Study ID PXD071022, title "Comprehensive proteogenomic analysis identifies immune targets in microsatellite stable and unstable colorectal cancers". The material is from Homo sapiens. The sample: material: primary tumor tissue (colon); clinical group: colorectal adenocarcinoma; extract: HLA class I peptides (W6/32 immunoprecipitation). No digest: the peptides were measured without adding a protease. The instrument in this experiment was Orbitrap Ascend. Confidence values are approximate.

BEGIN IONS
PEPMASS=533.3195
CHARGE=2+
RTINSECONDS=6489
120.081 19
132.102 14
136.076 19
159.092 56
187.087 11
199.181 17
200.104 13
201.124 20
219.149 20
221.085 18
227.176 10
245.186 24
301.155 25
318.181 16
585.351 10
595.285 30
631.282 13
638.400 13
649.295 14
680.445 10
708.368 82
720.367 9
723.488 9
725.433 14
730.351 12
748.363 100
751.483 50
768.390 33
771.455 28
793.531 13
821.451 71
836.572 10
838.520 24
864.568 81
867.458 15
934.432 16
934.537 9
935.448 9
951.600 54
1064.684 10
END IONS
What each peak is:
| m/z | ion |
|---|---|
| 132.102 | y1 |
| 245.186 | y2 |
| 595.285 | b5 |
| 708.368 | b6 |
| 821.451 | b7 |
| 934.537 | b8 |
| 227.176 | y2-H2O |
Candidate sequences:
1. SHQEILILL (98%)
Mods: none; Calculated monoisotopic mass: 1064.6230 Da; Precursor error: +1.4 ppm; Bond coverage: 4 of 8; Protein: IQ calmodulin-binding motif-containing protein 1 (IQCB1, Q15051); Location: 240-248; Stretches of unproven order: S1-I5